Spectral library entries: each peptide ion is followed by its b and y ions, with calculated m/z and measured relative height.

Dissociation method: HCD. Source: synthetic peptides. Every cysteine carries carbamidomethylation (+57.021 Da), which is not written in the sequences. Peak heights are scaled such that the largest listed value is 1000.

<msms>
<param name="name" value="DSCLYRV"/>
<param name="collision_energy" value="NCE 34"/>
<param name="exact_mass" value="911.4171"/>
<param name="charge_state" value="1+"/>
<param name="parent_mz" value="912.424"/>
<ions>
<peak mz="203.0663" intensity="30" ann="b(2)"/>
<peak mz="274.1874" intensity="70" ann="y(2)"/>
<peak mz="363.0969" intensity="600" ann="b(3)"/>
<peak mz="437.2507" intensity="60" ann="y(3)"/>
<peak mz="476.1810" intensity="260" ann="b(4)"/>
<peak mz="550.3348" intensity="50" ann="y(4)"/>
<peak mz="639.2443" intensity="60" ann="b(5)"/>
<peak mz="710.3654" intensity="40" ann="y(5)"/>
<peak mz="795.3454" intensity="190" ann="b(6)"/>
<peak mz="797.3975" intensity="1000" ann="y(6)"/>
</ions>
</msms>

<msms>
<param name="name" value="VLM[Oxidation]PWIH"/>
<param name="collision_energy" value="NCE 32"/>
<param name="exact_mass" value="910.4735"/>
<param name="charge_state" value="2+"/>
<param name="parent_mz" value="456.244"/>
<ions>
<peak mz="156.0768" intensity="820" ann="y(1)"/>
<peak mz="213.1598" intensity="510" ann="b(2)"/>
<peak mz="269.1608" intensity="630" ann="y(2)"/>
<peak mz="276.6501" intensity="40" ann="y(4)^2+"/>
<peak mz="350.1678" intensity="60" ann="y(5)^2+"/>
<peak mz="360.1952" intensity="140" ann="b(3)"/>
<peak mz="406.7098" intensity="40" ann="y(6)^2+"/>
<peak mz="455.2401" intensity="160" ann="y(3)"/>
<peak mz="552.2929" intensity="1000" ann="y(4)"/>
<peak mz="699.3283" intensity="280" ann="y(5)"/>
<peak mz="812.4124" intensity="40" ann="y(6)"/>
</ions>
</msms>

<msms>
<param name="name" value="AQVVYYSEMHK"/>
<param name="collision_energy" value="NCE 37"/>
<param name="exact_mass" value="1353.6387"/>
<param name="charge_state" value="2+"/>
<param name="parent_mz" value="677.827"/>
<ions>
<peak mz="147.1128" intensity="30" ann="y(1)"/>
<peak mz="200.1030" intensity="1000" ann="b(2)"/>
<peak mz="284.1717" intensity="270" ann="y(2)"/>
<peak mz="299.1714" intensity="310" ann="b(3)"/>
<peak mz="398.2398" intensity="20" ann="b(4)"/>
<peak mz="415.2122" intensity="120" ann="y(3)"/>
<peak mz="544.2548" intensity="40" ann="y(4)"/>
<peak mz="631.2868" intensity="130" ann="y(5)"/>
<peak mz="794.3502" intensity="140" ann="y(6)"/>
<peak mz="957.4135" intensity="190" ann="y(7)"/>
<peak mz="1056.4819" intensity="120" ann="y(8)"/>
<peak mz="1155.5503" intensity="60" ann="y(9)"/>
</ions>
</msms>

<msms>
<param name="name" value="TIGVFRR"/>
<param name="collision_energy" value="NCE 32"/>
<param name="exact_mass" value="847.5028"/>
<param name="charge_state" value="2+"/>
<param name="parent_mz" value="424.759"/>
<ions>
<peak mz="175.1190" intensity="1000" ann="y(1)"/>
<peak mz="215.1390" intensity="389" ann="b(2)"/>
<peak mz="272.1605" intensity="292" ann="b(3)"/>
<peak mz="289.1821" intensity="69" ann="y(4)^2+"/>
<peak mz="317.6928" intensity="389" ann="y(5)^2+"/>
<peak mz="331.2201" intensity="42" ann="y(2)"/>
<peak mz="371.2289" intensity="42" ann="b(4)"/>
<peak mz="374.2348" intensity="611" ann="y(6)^2+"/>
<peak mz="478.2885" intensity="514" ann="y(3)"/>
<peak mz="577.3569" intensity="56" ann="y(4)"/>
<peak mz="634.3784" intensity="917" ann="y(5)"/>
<peak mz="674.3984" intensity="111" ann="b(6)"/>
<peak mz="747.4624" intensity="28" ann="y(6)"/>
</ions>
</msms>

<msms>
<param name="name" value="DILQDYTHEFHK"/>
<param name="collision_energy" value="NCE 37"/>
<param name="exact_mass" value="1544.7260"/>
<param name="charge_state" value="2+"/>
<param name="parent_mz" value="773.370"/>
<ions>
<peak mz="147.1128" intensity="130" ann="y(1)"/>
<peak mz="229.1183" intensity="1000" ann="b(2)"/>
<peak mz="284.1717" intensity="250" ann="y(2)"/>
<peak mz="342.2024" intensity="120" ann="b(3)"/>
<peak mz="431.2401" intensity="230" ann="y(3)"/>
<peak mz="470.2609" intensity="30" ann="b(4)"/>
<peak mz="481.2299" intensity="20" ann="y(7)^2+"/>
<peak mz="560.2827" intensity="160" ann="y(4)"/>
<peak mz="602.7727" intensity="30" ann="y(9)^2+"/>
<peak mz="659.3148" intensity="40" ann="y(10)^2+"/>
<peak mz="697.3416" intensity="250" ann="y(5)"/>
<peak mz="798.3893" intensity="230" ann="y(6)"/>
<peak mz="961.4526" intensity="200" ann="y(7)"/>
<peak mz="986.4578" intensity="30" ann="b(8)"/>
<peak mz="1076.4796" intensity="310" ann="y(8)"/>
<peak mz="1115.5004" intensity="50" ann="b(9)"/>
<peak mz="1204.5382" intensity="100" ann="y(9)"/>
<peak mz="1317.6222" intensity="80" ann="y(10)"/>
</ions>
</msms>

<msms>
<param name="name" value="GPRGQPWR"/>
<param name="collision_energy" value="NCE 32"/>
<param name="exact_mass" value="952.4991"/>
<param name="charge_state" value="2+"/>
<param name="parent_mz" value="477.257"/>
<ions>
<peak mz="155.0815" intensity="140" ann="b(2)"/>
<peak mz="175.1190" intensity="1000" ann="y(1)"/>
<peak mz="297.1613" intensity="230" ann="b(6)^2+"/>
<peak mz="311.1826" intensity="80" ann="b(3)"/>
<peak mz="368.2041" intensity="120" ann="b(4)"/>
<peak mz="390.2010" intensity="60" ann="b(7)^2+"/>
<peak mz="400.2197" intensity="70" ann="y(6)^2+"/>
<peak mz="448.7461" intensity="200" ann="y(7)^2+"/>
<peak mz="458.2510" intensity="370" ann="y(3)"/>
<peak mz="496.2627" intensity="470" ann="b(5)"/>
<peak mz="586.3096" intensity="80" ann="y(4)"/>
<peak mz="593.3154" intensity="80" ann="b(6)"/>
<peak mz="643.3311" intensity="540" ann="y(5)"/>
<peak mz="779.3947" intensity="290" ann="b(7)"/>
</ions>
</msms>

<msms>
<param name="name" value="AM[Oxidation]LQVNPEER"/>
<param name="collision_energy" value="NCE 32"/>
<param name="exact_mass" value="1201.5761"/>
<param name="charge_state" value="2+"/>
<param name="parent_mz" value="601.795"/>
<ions>
<peak mz="175.1190" intensity="130" ann="y(1)"/>
<peak mz="219.0798" intensity="730" ann="b(2)"/>
<peak mz="304.1616" intensity="180" ann="y(2)"/>
<peak mz="332.1638" intensity="200" ann="b(3)"/>
<peak mz="433.2041" intensity="20" ann="y(3)"/>
<peak mz="436.2170" intensity="10" ann="y(7)^2+"/>
<peak mz="460.2224" intensity="90" ann="b(4)"/>
<peak mz="492.7591" intensity="20" ann="y(8)^2+"/>
<peak mz="530.2569" intensity="480" ann="y(4)"/>
<peak mz="559.2908" intensity="50" ann="b(5)"/>
<peak mz="566.2768" intensity="10" ann="y(9)^2+"/>
<peak mz="644.2998" intensity="630" ann="y(5)"/>
<peak mz="743.3682" intensity="770" ann="y(6)"/>
<peak mz="871.4268" intensity="570" ann="y(7)"/>
<peak mz="984.5109" intensity="1000" ann="y(8)"/>
</ions>
</msms>

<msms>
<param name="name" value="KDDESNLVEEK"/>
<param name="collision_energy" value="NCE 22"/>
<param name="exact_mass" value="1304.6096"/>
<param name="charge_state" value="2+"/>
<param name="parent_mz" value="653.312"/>
<ions>
<peak mz="147.1128" intensity="290" ann="y(1)"/>
<peak mz="244.1292" intensity="260" ann="b(2)"/>
<peak mz="276.1554" intensity="890" ann="y(2)"/>
<peak mz="359.1561" intensity="290" ann="b(3)"/>
<peak mz="405.1980" intensity="390" ann="y(3)"/>
<peak mz="451.2167" intensity="60" ann="b(8)^2+"/>
<peak mz="488.1987" intensity="140" ann="b(4)"/>
<peak mz="504.2664" intensity="220" ann="y(4)"/>
<peak mz="515.7380" intensity="80" ann="b(9)^2+"/>
<peak mz="575.2308" intensity="50" ann="b(5)"/>
<peak mz="580.2593" intensity="50" ann="b(10)^2+"/>
<peak mz="617.3505" intensity="90" ann="y(5)"/>
<peak mz="689.2737" intensity="60" ann="b(6)"/>
<peak mz="731.3934" intensity="80" ann="y(6)"/>
<peak mz="802.3577" intensity="120" ann="b(7)"/>
<peak mz="818.4254" intensity="280" ann="y(7)"/>
<peak mz="901.4261" intensity="400" ann="b(8)"/>
<peak mz="947.4680" intensity="270" ann="y(8)"/>
<peak mz="1030.4688" intensity="700" ann="b(9)"/>
<peak mz="1062.4950" intensity="350" ann="y(9)"/>
<peak mz="1159.5114" intensity="340" ann="b(10)"/>
<peak mz="1177.5219" intensity="1000" ann="y(10)"/>
</ions>
</msms>

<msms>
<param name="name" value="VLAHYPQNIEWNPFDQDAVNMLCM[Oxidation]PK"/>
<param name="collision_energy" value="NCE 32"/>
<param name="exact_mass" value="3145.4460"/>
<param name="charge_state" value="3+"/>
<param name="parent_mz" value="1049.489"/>
<ions>
<peak mz="147.1128" intensity="50" ann="y(1)"/>
<peak mz="213.1598" intensity="90" ann="b(2)"/>
<peak mz="244.1656" intensity="430" ann="y(2)"/>
<peak mz="391.2010" intensity="260" ann="y(3)"/>
<peak mz="421.2558" intensity="290" ann="b(4)"/>
<peak mz="462.2403" intensity="240" ann="b(8)^2+"/>
<peak mz="518.7823" intensity="120" ann="b(9)^2+"/>
<peak mz="551.2316" intensity="420" ann="y(4)"/>
<peak mz="583.3036" intensity="120" ann="b(10)^2+"/>
<peak mz="584.3191" intensity="1000" ann="b(5)"/>
<peak mz="664.3157" intensity="360" ann="y(5)"/>
<peak mz="676.3433" intensity="100" ann="b(11)^2+"/>
<peak mz="681.3719" intensity="50" ann="b(6)"/>
<peak mz="733.3647" intensity="120" ann="b(12)^2+"/>
<peak mz="781.8912" intensity="60" ann="b(13)^2+"/>
<peak mz="795.3561" intensity="260" ann="y(6)"/>
<peak mz="841.3727" intensity="360" ann="y(14)^2+"/>
<peak mz="909.3991" intensity="770" ann="y(7)"/>
<peak mz="912.9388" intensity="40" ann="b(15)^2+"/>
<peak mz="923.4734" intensity="410" ann="b(8)"/>
<peak mz="1008.4675" intensity="410" ann="y(8)"/>
<peak mz="1034.4816" intensity="30" ann="b(17)^2+"/>
<peak mz="1036.5575" intensity="440" ann="b(9)"/>
<peak mz="1079.5046" intensity="350" ann="y(9)"/>
<peak mz="1165.6000" intensity="840" ann="b(10)"/>
<peak mz="1194.5316" intensity="310" ann="y(10)"/>
<peak mz="1322.5901" intensity="160" ann="y(11)"/>
<peak mz="1351.6793" intensity="330" ann="b(11)"/>
<peak mz="1437.6171" intensity="280" ann="y(12)"/>
<peak mz="1465.7223" intensity="710" ann="b(12)"/>
<peak mz="1584.6855" intensity="70" ann="y(13)"/>
<peak mz="1681.7383" intensity="230" ann="y(14)"/>
</ions>
</msms>

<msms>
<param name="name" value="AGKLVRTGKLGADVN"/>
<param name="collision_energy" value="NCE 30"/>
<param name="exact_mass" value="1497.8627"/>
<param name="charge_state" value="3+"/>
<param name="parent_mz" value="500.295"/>
<ions>
<peak mz="129.0659" intensity="40" ann="b(2)"/>
<peak mz="133.0608" intensity="1000" ann="y(1)"/>
<peak mz="232.1292" intensity="110" ann="y(2)"/>
<peak mz="257.1608" intensity="70" ann="b(3)"/>
<peak mz="313.2108" intensity="20" ann="b(6)^2+"/>
<peak mz="370.2449" intensity="120" ann="b(4)"/>
<peak mz="469.3133" intensity="40" ann="b(5)"/>
<peak mz="512.8349" intensity="100" ann="b(10)^2+"/>
<peak mz="541.3456" intensity="60" ann="b(11)^2+"/>
<peak mz="565.3198" intensity="80" ann="y(11)^2+"/>
<peak mz="576.8642" intensity="190" ann="b(12)^2+"/>
<peak mz="621.8619" intensity="240" ann="y(12)^2+"/>
<peak mz="634.3777" intensity="860" ann="b(13)^2+"/>
<peak mz="683.9119" intensity="430" ann="b(14)^2+"/>
<peak mz="685.9094" intensity="60" ann="y(13)^2+"/>
<peak mz="714.4201" intensity="90" ann="y(14)^2+"/>
<peak mz="783.4835" intensity="30" ann="b(8)"/>
<peak mz="911.5785" intensity="20" ann="b(9)"/>
<peak mz="1024.6626" intensity="10" ann="b(10)"/>
</ions>
</msms>

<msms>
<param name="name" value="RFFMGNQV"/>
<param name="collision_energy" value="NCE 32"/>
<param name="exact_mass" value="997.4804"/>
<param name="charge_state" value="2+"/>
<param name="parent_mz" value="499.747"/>
<ions>
<peak mz="118.0863" intensity="180" ann="y(1)"/>
<peak mz="246.1448" intensity="60" ann="y(2)"/>
<peak mz="291.6465" intensity="30" ann="b(4)^2+"/>
<peak mz="304.1768" intensity="130" ann="b(2)"/>
<peak mz="320.1572" intensity="40" ann="b(5)^2+"/>
<peak mz="377.1787" intensity="50" ann="b(6)^2+"/>
<peak mz="441.2080" intensity="90" ann="b(7)^2+"/>
<peak mz="451.2452" intensity="760" ann="b(3)"/>
<peak mz="582.2857" intensity="1000" ann="b(4)"/>
<peak mz="639.3072" intensity="700" ann="b(5)"/>
<peak mz="753.3501" intensity="640" ann="b(6)"/>
<peak mz="881.4087" intensity="230" ann="b(7)"/>
</ions>
</msms>

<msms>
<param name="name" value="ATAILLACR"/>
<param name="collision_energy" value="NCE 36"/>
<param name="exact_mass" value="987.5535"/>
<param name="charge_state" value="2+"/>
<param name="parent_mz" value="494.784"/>
<ions>
<peak mz="173.0921" intensity="140" ann="b(2)"/>
<peak mz="175.1190" intensity="160" ann="y(1)"/>
<peak mz="244.1292" intensity="70" ann="b(3)"/>
<peak mz="335.1496" intensity="70" ann="y(2)"/>
<peak mz="357.2133" intensity="80" ann="b(4)"/>
<peak mz="406.1867" intensity="320" ann="y(3)"/>
<peak mz="470.2973" intensity="10" ann="b(5)"/>
<peak mz="519.2708" intensity="640" ann="y(4)"/>
<peak mz="632.3549" intensity="1000" ann="y(5)"/>
<peak mz="745.4389" intensity="310" ann="y(6)"/>
<peak mz="816.4760" intensity="350" ann="y(7)"/>
<peak mz="917.5237" intensity="20" ann="y(8)"/>
</ions>
</msms>

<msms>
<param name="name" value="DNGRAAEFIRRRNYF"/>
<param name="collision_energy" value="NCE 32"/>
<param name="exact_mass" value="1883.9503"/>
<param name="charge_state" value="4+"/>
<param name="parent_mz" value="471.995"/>
<ions>
<peak mz="166.0863" intensity="250" ann="y(1)"/>
<peak mz="230.0771" intensity="125" ann="b(2)"/>
<peak mz="342.1982" intensity="188" ann="y(7)^3+"/>
<peak mz="391.2209" intensity="812" ann="y(8)^3+"/>
<peak mz="481.5956" intensity="375" ann="b(12)^3+"/>
<peak mz="512.7936" intensity="62" ann="y(7)^2+"/>
<peak mz="552.6341" intensity="1000" ann="y(13)^3+"/>
<peak mz="573.9644" intensity="250" ann="b(14)^3+"/>
<peak mz="586.3278" intensity="125" ann="y(8)^2+"/>
<peak mz="590.6484" intensity="562" ann="y(14)^3+"/>
<peak mz="599.2936" intensity="125" ann="y(4)"/>
<peak mz="650.8491" intensity="125" ann="y(9)^2+"/>
<peak mz="714.3165" intensity="188" ann="b(7)"/>
</ions>
</msms>

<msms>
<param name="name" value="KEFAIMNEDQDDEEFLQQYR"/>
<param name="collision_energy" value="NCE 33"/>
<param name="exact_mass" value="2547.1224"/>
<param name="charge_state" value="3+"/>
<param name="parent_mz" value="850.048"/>
<ions>
<peak mz="175.1190" intensity="640" ann="y(1)"/>
<peak mz="258.1448" intensity="150" ann="b(2)"/>
<peak mz="338.1823" intensity="450" ann="y(2)"/>
<peak mz="354.1954" intensity="40" ann="y(5)^2+"/>
<peak mz="405.2133" intensity="140" ann="b(3)"/>
<peak mz="427.7296" intensity="40" ann="y(6)^2+"/>
<peak mz="466.2408" intensity="630" ann="y(3)"/>
<peak mz="476.2504" intensity="210" ann="b(4)"/>
<peak mz="589.3344" intensity="500" ann="b(5)"/>
<peak mz="594.2994" intensity="1000" ann="y(4)"/>
<peak mz="707.3835" intensity="720" ann="y(5)"/>
<peak mz="720.3749" intensity="260" ann="b(6)"/>
<peak mz="834.4178" intensity="100" ann="b(7)"/>
<peak mz="854.4519" intensity="740" ann="y(6)"/>
<peak mz="963.4604" intensity="100" ann="b(8)"/>
<peak mz="983.4945" intensity="360" ann="y(7)"/>
<peak mz="1078.4874" intensity="90" ann="b(9)"/>
<peak mz="1112.5371" intensity="120" ann="y(8)"/>
<peak mz="1227.5641" intensity="90" ann="y(9)"/>
<peak mz="1342.5909" intensity="80" ann="y(10)"/>
</ions>
</msms>